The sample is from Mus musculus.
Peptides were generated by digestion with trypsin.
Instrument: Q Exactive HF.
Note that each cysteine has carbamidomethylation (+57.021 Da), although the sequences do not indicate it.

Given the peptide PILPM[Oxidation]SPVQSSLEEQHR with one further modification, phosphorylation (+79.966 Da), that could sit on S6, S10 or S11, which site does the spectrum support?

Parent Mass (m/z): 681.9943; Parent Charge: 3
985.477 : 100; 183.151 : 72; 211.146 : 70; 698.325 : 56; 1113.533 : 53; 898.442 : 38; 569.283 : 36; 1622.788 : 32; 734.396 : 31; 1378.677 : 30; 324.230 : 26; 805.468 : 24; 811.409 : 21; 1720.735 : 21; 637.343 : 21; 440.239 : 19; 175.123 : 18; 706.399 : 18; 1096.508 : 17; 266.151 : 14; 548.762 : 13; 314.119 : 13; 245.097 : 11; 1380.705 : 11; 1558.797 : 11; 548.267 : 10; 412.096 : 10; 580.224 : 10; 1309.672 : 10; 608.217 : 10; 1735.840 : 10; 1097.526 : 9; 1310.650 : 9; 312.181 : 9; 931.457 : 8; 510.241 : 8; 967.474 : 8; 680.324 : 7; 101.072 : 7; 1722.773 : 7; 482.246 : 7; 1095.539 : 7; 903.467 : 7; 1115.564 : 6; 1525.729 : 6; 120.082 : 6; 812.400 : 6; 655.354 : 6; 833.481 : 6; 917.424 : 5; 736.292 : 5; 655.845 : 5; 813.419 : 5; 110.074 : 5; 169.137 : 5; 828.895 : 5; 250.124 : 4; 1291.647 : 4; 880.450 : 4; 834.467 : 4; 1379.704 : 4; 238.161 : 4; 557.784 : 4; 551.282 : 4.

Placement on S6 fits y8 at 985.477 and y9 at 1113.533; placement on S10 does not. Compatible with y7 at 898.442, y8 at 985.477 and y9 at 1113.533: S6. Not compatible: S11. It sits on S6: PILPM[Oxidation]S[Phospho]PVQSSLEEQHR.

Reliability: 98%
Annotated peaks:
mz,ion
101.072,Q immonium
110.074,H immonium
183.151,a2
211.146,b2
245.097,internal-PM[Oxidation]
312.181,y2
324.230,b3
412.096,internal-PM[Oxidation]S[Phospho]
440.239,y3
548.267,y9-H2O++
548.762,y9-NH3++
569.283,y4
608.217,internal-PM[Oxidation]S[Phospho]PV
637.343,b6-H3PO4
698.325,y5
734.396,b7-H3PO4
811.409,y6
898.442,y7
917.424,y15++
967.474,y8-H2O
985.477,y8
1096.508,y9-NH3
1113.533,y9
1291.647,y11-H2O
1378.677,y12-H3PO4
1720.735,y14
1735.840,y15-H3PO4